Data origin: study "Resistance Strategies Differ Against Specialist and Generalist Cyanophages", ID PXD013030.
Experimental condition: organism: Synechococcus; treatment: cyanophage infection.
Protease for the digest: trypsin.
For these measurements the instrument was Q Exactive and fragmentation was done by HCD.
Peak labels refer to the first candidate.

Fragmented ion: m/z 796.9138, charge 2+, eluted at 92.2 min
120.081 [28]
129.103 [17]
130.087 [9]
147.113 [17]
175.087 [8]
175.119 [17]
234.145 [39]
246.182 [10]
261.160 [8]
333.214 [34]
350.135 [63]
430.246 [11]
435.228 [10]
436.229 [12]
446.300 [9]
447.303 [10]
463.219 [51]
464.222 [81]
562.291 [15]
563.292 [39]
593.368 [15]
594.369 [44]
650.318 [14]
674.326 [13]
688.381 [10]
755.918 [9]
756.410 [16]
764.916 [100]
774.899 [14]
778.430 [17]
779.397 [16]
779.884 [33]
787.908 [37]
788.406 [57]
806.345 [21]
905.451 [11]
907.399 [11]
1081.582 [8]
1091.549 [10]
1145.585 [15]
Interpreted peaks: 764.916 [parent-CH4SO^2]; 788.406 [parent-NH3^2]; 787.908 [parent-H2O^2]; 129.103 [y1-H2O]; 147.113 [y1]; 1145.585 [b10]; 562.291 [y4]; 674.326 [b11^2]; 430.246 [y3-H2O]; 246.182 [y2]; 130.087 [y1-NH3]; 1081.582 [b10-CH4SO]
Proposed peptides:
1) RSQLAM[Oxidation]VQTNW[Oxidation]VK: 40%